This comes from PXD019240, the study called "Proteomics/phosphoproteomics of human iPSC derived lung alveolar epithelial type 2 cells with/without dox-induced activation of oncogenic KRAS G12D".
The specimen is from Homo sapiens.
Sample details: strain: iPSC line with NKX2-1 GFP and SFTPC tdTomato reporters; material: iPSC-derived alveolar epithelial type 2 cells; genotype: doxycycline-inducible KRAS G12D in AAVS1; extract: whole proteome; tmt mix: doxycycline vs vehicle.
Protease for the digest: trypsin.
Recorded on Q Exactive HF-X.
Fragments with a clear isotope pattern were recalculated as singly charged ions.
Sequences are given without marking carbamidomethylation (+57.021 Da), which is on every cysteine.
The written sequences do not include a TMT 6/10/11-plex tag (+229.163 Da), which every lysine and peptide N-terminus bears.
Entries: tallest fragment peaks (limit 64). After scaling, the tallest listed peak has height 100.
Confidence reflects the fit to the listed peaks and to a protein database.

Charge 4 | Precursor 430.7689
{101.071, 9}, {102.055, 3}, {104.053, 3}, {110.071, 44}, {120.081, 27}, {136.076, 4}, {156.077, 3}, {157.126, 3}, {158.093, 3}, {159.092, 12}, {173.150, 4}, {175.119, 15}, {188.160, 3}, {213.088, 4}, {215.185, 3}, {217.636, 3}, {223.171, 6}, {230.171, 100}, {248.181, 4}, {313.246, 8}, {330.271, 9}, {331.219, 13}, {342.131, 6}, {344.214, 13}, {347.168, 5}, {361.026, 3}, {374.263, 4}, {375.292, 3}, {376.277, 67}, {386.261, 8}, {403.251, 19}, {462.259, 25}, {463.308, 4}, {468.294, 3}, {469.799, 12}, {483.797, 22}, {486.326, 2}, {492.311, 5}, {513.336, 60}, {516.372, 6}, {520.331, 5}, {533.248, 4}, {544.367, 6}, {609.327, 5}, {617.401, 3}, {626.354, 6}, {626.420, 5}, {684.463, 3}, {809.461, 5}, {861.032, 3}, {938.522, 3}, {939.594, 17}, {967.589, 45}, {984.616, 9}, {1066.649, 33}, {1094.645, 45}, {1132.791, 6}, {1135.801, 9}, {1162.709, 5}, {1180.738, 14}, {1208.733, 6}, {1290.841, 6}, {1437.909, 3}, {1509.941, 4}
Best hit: TMFKQIHK [very strong]
PTMs: only the fixed ones
Error: -0.5 ppm
Explained intensity: 57%
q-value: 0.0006
Protein: Sorbin and SH3 domain-containing protein 1 (SORBS1, Q9BX66)
Location: 397-404
Residues whose order the peaks leave open: none
Ion assignments: immonium Q (101.071), immonium M (104.053), immonium H (110.071), immonium F (120.081), intact tag (230.171), b1 (331.219), y1 (376.277), b2 (462.259), b4++ (483.797), y2 (513.336), b3 (609.327), y3 (626.420), a5 (1066.649), b5 (1094.645)